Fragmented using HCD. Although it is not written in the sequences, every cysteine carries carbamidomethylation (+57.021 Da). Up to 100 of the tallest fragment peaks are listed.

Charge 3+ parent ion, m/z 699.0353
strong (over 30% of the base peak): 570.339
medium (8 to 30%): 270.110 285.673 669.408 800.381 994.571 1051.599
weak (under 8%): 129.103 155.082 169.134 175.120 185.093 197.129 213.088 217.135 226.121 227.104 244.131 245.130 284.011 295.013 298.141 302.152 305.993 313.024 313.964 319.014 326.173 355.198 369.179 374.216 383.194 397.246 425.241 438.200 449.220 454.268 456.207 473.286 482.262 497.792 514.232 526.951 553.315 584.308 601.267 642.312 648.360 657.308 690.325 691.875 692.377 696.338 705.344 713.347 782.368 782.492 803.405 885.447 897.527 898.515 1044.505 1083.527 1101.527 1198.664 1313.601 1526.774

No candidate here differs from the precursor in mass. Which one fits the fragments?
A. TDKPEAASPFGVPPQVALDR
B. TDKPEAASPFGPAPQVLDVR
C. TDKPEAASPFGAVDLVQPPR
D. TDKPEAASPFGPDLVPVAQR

Which one? D, TDKPEAASPFGPDLVPVAQR.

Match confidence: confident, 99%
Fragment matches: internal-GP at 155.08; internal-VP-28 at 169.13; y1 at 175.12; internal-SP at 185.09; internal-VP at 197.13; internal-PD at 213.09; internal-PF-28 at 217.14; internal-PE at 227.10; internal-DK at 244.13; internal-PF at 245.13; internal-GPD at 270.11; y5^2+ at 285.67; internal-PEA at 298.14; internal-PFG at 302.15; internal-PDL at 326.17; internal-KPE at 355.20; internal-PEAA at 369.18; y3 at 374.22; internal-GPDL at 383.19; internal-PDLV at 425.24; b9^2+ at 449.22; y4 at 473.29; y9^2+ at 497.79; internal-PFGPD at 514.23; y5-17 at 553.32; y5 at 570.34; y17^3+ at 584.31; b6 at 642.31; y12^2+ at 648.36; b13^2+ at 657.31; y6 at 669.41; y13^2+ at 691.88; y13^2+ isotope at 692.38; b7 at 713.35; b8-18 at 782.37; y7 at 782.49; b8 at 800.38; b16-17^2+ at 803.41; y8 at 897.53; y9 at 994.57; b10 at 1044.51; y10 at 1051.60; b11 at 1101.53; y11 at 1198.66; b13 at 1313.60